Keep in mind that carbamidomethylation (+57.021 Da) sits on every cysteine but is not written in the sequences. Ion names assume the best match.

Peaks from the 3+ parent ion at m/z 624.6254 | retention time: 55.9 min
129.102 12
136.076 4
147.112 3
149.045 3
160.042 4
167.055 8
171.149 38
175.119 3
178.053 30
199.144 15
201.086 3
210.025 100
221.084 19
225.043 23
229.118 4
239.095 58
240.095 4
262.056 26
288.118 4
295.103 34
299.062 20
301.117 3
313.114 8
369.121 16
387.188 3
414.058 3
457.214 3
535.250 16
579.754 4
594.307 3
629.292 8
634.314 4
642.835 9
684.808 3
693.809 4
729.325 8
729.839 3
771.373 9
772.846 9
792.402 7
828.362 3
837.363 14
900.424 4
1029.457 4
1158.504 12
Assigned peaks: 171.149 is a(2); 175.119 is y(1); 199.144 is b(2); 288.118 is int ESA; 387.188 is int VESA; 535.250 is y(5); 579.754 is y(10)^2; 629.292 is y(11)^2; 634.314 is y(6); 684.808 is y(12)-18^2; 693.809 is y(12)^2; 729.325 is y(13)^2; 771.373 is y(7); 772.846 is y(14)^2; 828.362 is y(15)-18^2; 837.363 is y(15)^2; 900.424 is y(8); 1029.457 is y(9); 1158.504 is y(10)
ID: VVESAEVEEEHVGSSER - very strong, 99%
Mass error: -0.1 ppm | Backbone bonds with an ion: 12 of 16 | Observed mass: 1870.854 Da

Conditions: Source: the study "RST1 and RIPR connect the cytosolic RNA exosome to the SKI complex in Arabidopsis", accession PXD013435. Origin (species): Arabidopsis thaliana. Co-immunoprecipitation proteomics in Arabidopsis flower buds to identify partners of the cytosolic RNA exosome. GFP-tagged RST1, RIPR, RRP41, RRP45B/CER7 and RRP45A were used as baits, compared with control IPs (wild type or free GFP with anti-GFP antibodies, and anti-HA IPs). The protein sample was treated with trypsin for digestion. For these measurements the instrument was Q Exactive.